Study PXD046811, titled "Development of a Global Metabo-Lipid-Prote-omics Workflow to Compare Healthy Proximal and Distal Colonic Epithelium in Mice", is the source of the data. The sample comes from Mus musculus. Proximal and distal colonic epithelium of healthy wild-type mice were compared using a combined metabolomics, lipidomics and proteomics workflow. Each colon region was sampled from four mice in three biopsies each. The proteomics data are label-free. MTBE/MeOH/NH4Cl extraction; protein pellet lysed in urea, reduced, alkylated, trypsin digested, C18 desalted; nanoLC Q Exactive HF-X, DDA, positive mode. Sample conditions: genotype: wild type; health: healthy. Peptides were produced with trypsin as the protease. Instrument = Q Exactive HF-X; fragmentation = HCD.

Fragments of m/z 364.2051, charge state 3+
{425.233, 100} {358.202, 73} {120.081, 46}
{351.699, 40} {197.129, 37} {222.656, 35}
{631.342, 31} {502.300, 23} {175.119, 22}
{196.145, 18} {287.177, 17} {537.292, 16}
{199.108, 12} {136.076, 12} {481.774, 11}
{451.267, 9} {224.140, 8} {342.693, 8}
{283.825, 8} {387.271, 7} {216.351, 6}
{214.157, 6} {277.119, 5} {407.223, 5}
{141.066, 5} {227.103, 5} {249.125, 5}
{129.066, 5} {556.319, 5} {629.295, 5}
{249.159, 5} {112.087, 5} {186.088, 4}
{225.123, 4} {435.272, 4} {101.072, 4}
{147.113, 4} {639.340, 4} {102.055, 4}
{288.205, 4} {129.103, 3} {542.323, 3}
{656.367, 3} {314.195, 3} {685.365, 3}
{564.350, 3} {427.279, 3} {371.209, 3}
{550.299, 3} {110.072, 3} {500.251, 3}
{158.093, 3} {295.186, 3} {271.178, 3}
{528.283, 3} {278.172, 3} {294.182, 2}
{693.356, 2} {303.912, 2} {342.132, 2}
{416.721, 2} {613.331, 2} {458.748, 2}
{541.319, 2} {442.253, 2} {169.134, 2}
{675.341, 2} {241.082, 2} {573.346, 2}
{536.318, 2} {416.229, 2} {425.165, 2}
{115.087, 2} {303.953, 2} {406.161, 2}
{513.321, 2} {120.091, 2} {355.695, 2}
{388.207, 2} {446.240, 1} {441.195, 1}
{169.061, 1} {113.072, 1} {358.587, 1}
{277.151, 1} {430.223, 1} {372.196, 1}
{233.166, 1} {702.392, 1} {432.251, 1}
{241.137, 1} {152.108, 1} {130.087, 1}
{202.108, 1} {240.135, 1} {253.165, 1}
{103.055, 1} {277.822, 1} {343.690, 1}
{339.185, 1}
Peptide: QLFEELRR (0.99)
Mods: none | Monoisotopic mass: 1089.5931 Da | Bond coverage: 6 of 7 | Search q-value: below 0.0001
Fragment annotation: 101.07 a1, 102.06 E immonium, 112.09 R-NH3 immonium, 120.08 F immonium, 158.09 y1-NH3, 175.12 y1, 214.16 a2, 222.66 y3++, 224.14 b2-H2O, 225.12 b2-NH3, 249.13 internal FE-CO, 277.12 internal FE, 278.17 y4-H2O++, 283.83 y6+++, 287.18 y4++, 314.20 y2-NH3, 342.69 y5-H2O++, 351.70 y5++, 358.20 parent-H2O+++, 371.21 b3-H2O, 372.20 b3-NH3, 406.16 internal FEE, 416.23 y6-H2O++, 416.72 y6-NH3++, 425.23 y6++, 427.28 y3-NH3, 458.75 b7++, 481.77 y7++, 500.25 b4-H2O, 556.32 y4-NH3, 573.35 y4, 629.30 b5-H2O, 685.37 y5-NH3, 702.39 y5